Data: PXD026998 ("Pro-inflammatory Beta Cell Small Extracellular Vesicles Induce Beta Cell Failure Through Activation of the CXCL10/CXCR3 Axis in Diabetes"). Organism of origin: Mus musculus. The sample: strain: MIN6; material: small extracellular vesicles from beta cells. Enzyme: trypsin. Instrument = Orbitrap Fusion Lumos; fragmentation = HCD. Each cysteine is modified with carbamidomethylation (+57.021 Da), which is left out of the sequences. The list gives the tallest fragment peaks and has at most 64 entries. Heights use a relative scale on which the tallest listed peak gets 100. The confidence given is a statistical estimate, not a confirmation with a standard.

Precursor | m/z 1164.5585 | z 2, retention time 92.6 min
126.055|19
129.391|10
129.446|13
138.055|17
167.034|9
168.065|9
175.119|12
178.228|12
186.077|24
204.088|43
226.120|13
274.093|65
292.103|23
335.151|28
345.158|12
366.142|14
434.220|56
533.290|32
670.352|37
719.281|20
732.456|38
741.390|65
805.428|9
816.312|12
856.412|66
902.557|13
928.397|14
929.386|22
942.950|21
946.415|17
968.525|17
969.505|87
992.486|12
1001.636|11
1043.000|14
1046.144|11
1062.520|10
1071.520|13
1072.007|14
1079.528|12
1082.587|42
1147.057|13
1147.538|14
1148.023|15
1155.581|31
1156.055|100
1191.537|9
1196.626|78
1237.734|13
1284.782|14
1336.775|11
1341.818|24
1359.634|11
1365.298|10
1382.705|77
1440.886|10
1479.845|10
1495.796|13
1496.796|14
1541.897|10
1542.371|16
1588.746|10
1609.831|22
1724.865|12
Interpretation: WGTVCDNLWNLLDAHVVCR, probability 99%
Modified residues: only the fixed ones | Chemical formula: C102H154N30O29S2 | Calculated mass: 2327.0939 Da | Explained intensity: 61% | Bond coverage: 18 of 18 | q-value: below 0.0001 | Taxon: Mus musculus | Residues the ladder does not order: none
Annotation:
mz,ion
175.12,y1
335.15,y2
434.22,y3
533.29,y4
670.35,y5
741.39,y6
856.41,y7
969.51,y8
1082.59,y9
1196.63,y10
1382.71,y11
1495.80,y12
1609.83,y13
805.43,y13 2+
1724.87,y14
942.95,y15 2+
992.49,y16 2+
1043.00,y17 2+
1071.52,y18 2+
345.16,b3
719.28,b6
946.42,b8
1359.63,b11
1062.52,y18-H2O 2+
816.31,b7-NH3
928.40,b8-H2O
929.39,b8-NH3
1156.06,precursor-NH3 2+
1496.80,y12 13C